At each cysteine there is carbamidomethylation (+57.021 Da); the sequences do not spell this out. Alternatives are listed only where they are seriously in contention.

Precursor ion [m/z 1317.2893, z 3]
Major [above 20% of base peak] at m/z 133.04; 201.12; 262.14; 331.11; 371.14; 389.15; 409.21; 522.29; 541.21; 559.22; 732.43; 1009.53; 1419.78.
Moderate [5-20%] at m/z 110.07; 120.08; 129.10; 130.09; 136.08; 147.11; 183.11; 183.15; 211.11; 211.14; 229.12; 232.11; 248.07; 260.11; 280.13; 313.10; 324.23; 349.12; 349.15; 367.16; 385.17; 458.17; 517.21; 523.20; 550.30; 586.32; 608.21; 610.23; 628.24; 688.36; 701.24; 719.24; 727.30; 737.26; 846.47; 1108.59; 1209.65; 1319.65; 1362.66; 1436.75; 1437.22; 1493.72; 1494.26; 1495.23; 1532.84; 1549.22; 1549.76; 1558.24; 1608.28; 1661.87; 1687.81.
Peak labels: [(147.11, "y1"), (262.14, "y2"), (409.21, "y3"), (522.29, "y4"), (732.43, "y6"), (846.47, "y7"), (1009.53, "y8"), (1108.59, "y9"), (1209.65, "y10"), (1419.78, "y12"), (229.12, "b2"), (389.15, "b3"), (737.26, "b6"), (129.10, "y1-H2O"), (130.09, "y1-NH3"), (211.11, "b2-H2O"), (371.14, "b3-H2O"), (458.17, "b4-H2O"), (559.22, "b5-H2O"), (719.24, "b6-H2O"), (201.12, "a2"), (183.15, "internal LP-CO"), (211.14, "internal LP"), (232.11, "internal VC-CO"), (248.07, "internal CS"), (260.11, "internal VC"), (324.23, "internal LPL"), (331.11, "internal CST-H2O"), (349.12, "internal CST"), (586.32, "internal PLLFD"), (110.07, "imm H"), (120.08, "imm F"), (133.04, "imm C(cam)"), (136.08, "imm Y")]
Proposed peptide: EVCSTCVQDFSNCSGHLGHIELPLTVYNPLLFDK - probable, 90%
Mods: only the fixed ones; Elemental formula: C173H265N45O55S3; Monoisotopic mass: 3948.8485 Da; Bond coverage: 13 of 33; Organism: Homo sapiens; Observed mass: 3948.846 Da; Residues the ladder does not order: E1-V2, S4-C6, V7-L22, P23-L24, P29-L30

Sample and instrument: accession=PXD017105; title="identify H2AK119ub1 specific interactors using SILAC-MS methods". Taxon: Homo sapiens. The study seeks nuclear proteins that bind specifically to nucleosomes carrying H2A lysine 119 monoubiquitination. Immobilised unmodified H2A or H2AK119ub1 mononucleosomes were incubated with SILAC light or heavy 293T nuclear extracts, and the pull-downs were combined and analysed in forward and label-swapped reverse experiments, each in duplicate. Sample details: strain: HEK293T; material: nuclear extract pull-down; extract: mononucleosome pull-down, in-gel digest; bait: H2AK119ub1 mononucleosome and unmodified H2A mononucleosome mixed. Proteins were digested with trypsin. MS instrument: Q Exactive | fragmentation: HCD.